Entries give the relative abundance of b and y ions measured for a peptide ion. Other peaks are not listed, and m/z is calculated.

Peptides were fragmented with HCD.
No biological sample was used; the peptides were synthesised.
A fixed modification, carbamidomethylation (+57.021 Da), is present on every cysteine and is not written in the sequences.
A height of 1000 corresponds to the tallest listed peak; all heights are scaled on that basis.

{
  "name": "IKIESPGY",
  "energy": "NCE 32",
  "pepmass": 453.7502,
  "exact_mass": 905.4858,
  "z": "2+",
  "mz": [793.409, 725.419, 668.398, 665.314, 571.345, 484.313, 423.187, 355.270, 336.155, 334.703, 286.176, 242.186, 239.103, 182.081],
  "intensity": [260, 170, 20, 10, 190, 90, 420, 140, 1000, 20, 20, 260, 280, 870],
  "assignment": ["y7", "b7", "b6", "y6", "b5", "b4", "y4", "b3", "y3", "b6++", "b5++", "b2", "y2", "y1"]
}

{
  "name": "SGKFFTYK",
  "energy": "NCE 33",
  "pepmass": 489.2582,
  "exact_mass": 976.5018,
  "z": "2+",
  "mz": [890.477, 833.456, 831.404, 705.361, 668.340, 567.293, 558.292, 445.742, 420.224, 417.231, 411.224, 334.674, 310.176, 273.156, 147.113, 145.061],
  "intensity": [60, 110, 60, 1000, 200, 130, 420, 260, 310, 200, 410, 20, 550, 140, 680, 110],
  "assignment": ["y7", "y6", "b7", "y5", "b6", "b5", "y4", "y7++", "b4", "y6++", "y3", "b6++", "y2", "b3", "y1", "b2"]
}

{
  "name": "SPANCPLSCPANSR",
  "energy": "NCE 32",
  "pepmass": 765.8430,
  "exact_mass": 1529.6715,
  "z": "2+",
  "mz": [1346.594, 1275.557, 1161.514, 1001.483, 904.431, 791.346, 722.327, 704.314, 544.284, 530.203, 501.245, 376.194, 370.172, 262.151, 256.129, 185.092, 175.119],
  "intensity": [80, 100, 200, 1000, 80, 220, 60, 140, 230, 110, 40, 20, 200, 20, 150, 150, 50],
  "assignment": ["y12", "y11", "y10", "y9", "y8", "y7", "y13++", "y6", "y5", "b5", "y9++", "y3", "b4", "y2", "b3", "b2", "y1"]
}

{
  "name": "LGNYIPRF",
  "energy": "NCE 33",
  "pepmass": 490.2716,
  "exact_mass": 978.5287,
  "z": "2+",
  "mz": [866.452, 809.430, 695.388, 532.324, 448.219, 419.240, 322.187, 285.156, 171.113, 166.086],
  "intensity": [790, 280, 380, 500, 80, 1000, 50, 220, 170, 200],
  "assignment": ["y7", "y6", "y5", "y4", "b4", "y3", "y2", "b3", "b2", "y1"]
}

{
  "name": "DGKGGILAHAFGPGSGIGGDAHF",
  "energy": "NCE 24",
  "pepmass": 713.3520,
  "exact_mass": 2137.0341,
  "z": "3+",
  "mz": [1289.591, 1218.554, 1124.585, 1071.485, 1067.563, 1014.464, 986.985, 919.453, 918.455, 917.411, 890.942, 882.937, 862.431, 860.390, 849.458, 825.423, 805.889, 796.913, 773.358, 768.402, 749.347, 716.336, 713.829, 712.399, 711.860, 683.349, 645.299, 639.833, 611.322, 609.781, 603.252, 562.796, 546.231, 536.246, 534.285, 528.278, 507.736, 489.209, 460.751, 425.233, 415.194, 374.182, 358.172, 303.145, 301.151, 173.056, 166.086],
  "intensity": [60, 190, 110, 370, 50, 280, 50, 820, 260, 90, 140, 330, 50, 80, 110, 50, 190, 60, 210, 260, 140, 90, 600, 290, 190, 220, 80, 130, 50, 80, 330, 670, 70, 240, 680, 110, 410, 20, 1000, 670, 40, 370, 90, 210, 140, 10, 80],
  "assignment": ["y14", "y13", "b12", "y12", "b11", "y11", "b22++", "y20++", "b21++", "y10", "y19++", "b20++", "y18++", "y9", "b9", "b19++", "y17++", "b18++", "y8", "b17++", "y16++", "y7", "y15++", "b8", "b16++", "b15++", "y14++", "b14++", "b13++", "y13++", "y6", "b12++", "y5", "y12++", "b11++", "b6", "y11++", "y4", "b10++", "b9++", "b5", "y3", "b4", "y2", "b3", "b2", "y1"]
}

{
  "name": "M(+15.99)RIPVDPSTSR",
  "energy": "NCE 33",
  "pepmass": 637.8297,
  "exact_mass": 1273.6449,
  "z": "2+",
  "mz": [971.516, 858.432, 728.376, 662.310, 564.312, 547.283, 429.719, 304.144, 175.119],
  "intensity": [50, 120, 310, 10, 20, 1000, 30, 20, 40],
  "assignment": ["y9", "y8", "b6", "y6", "y10++", "y5", "y8++", "b2", "y1"]
}

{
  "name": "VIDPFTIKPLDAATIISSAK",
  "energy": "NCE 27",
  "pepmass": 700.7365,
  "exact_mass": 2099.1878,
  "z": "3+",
  "mz": [1314.763, 1186.668, 1001.067, 976.531, 944.525, 887.011, 861.504, 838.485, 790.467, 786.440, 764.951, 719.430, 714.427, 673.356, 657.885, 618.382, 593.838, 506.297, 505.298, 431.256, 392.214, 360.219, 328.187, 305.182, 213.160, 147.113],
  "intensity": [40, 190, 80, 30, 1000, 1000, 50, 110, 50, 20, 130, 110, 40, 10, 70, 70, 40, 20, 90, 20, 40, 20, 230, 20, 280, 10],
  "assignment": ["y13", "y12", "y19++", "y10", "y18++", "y17++", "y9", "y16++", "y8", "b7", "y15++", "y7", "y14++", "b6", "y13++", "y6", "y12++", "b9++", "y5", "y9++", "y4", "y7++", "b3", "y3", "b2", "y1"]
}

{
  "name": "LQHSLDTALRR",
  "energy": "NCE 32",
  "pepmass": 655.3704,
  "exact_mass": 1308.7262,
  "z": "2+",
  "mz": [1135.622, 931.532, 731.416, 694.352, 616.389, 598.828, 534.799, 466.241, 379.209, 242.150, 175.119],
  "intensity": [296, 148, 130, 481, 926, 130, 1000, 204, 407, 130, 1000],
  "assignment": ["b10", "y8", "y6", "b6", "y5", "y10++", "y9++", "b4", "b3", "b2", "y1"]
}

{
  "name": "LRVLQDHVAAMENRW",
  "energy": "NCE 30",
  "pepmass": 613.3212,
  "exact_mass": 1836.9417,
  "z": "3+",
  "mz": [976.467, 877.398, 862.489, 806.361, 784.886, 735.324, 725.430, 682.361, 617.840, 610.404, 604.284, 557.267, 552.320, 516.801, 482.345, 481.283, 475.241, 431.748, 363.219, 270.192, 205.097],
  "intensity": [100, 540, 140, 200, 10, 110, 270, 20, 10, 40, 70, 40, 120, 240, 10, 320, 90, 1000, 10, 10, 10],
  "assignment": ["y8", "y7", "b7", "y6", "y13++", "y5", "b6", "b12++", "b11++", "b5", "y4", "y9++", "b10++", "b9++", "b4", "b8++", "y3", "b7++", "b6++", "b2", "y1"]
}

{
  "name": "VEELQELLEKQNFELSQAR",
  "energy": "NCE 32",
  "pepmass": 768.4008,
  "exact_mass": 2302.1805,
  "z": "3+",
  "mz": [1462.765, 1349.681, 1220.638, 1102.563, 1092.543, 1038.042, 1029.523, 973.521, 965.494, 964.485, 916.979, 865.436, 852.949, 850.442, 841.430, 788.428, 731.886, 728.346, 703.373, 675.344, 610.823, 599.304, 574.331, 471.245, 461.247, 374.215, 358.161, 246.156, 229.118, 175.119],
  "intensity": [70, 100, 130, 160, 360, 390, 130, 250, 290, 340, 290, 30, 350, 330, 90, 270, 170, 100, 460, 160, 230, 30, 380, 80, 360, 90, 650, 90, 1000, 240],
  "assignment": ["y12", "y11", "y10", "y18++", "y9", "y17++", "b17++", "y16++", "b16++", "y8", "y15++", "b14++", "y14++", "y7", "b7", "y13++", "y12++", "b6", "y6", "y11++", "y10++", "b5", "y5", "b4", "y4", "y3", "b3", "y2", "b2", "y1"]
}

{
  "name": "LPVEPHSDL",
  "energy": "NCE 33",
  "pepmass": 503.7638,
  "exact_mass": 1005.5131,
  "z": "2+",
  "mz": [893.436, 875.426, 796.384, 697.315, 673.367, 568.273, 471.220, 447.222, 439.255, 438.217, 337.187, 334.161, 310.213, 247.129, 211.144, 132.102],
  "intensity": [140, 20, 190, 170, 10, 610, 190, 1000, 30, 150, 20, 30, 20, 40, 120, 80],
  "assignment": ["y8", "b8", "y7", "y6", "b6", "y5", "y4", "y8++", "b4", "b8++", "b6++", "y3", "b3", "y2", "b2", "y1"]
}

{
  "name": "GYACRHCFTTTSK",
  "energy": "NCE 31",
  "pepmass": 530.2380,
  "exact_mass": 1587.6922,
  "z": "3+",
  "mz": [844.387, 745.320, 684.811, 684.356, 649.292, 627.761, 608.261, 577.237, 569.277, 537.288, 526.713, 453.179, 436.240, 373.164, 335.193, 234.145, 221.092, 147.113],
  "intensity": [90, 100, 1000, 140, 310, 80, 30, 100, 80, 130, 100, 100, 40, 90, 40, 150, 200, 210],
  "assignment": ["y7", "b6", "y11++", "y6", "y10++", "b10++", "b5", "b9++", "y9++", "y5", "b8++", "b7++", "y4", "b6++", "y3", "y2", "b2", "y1"]
}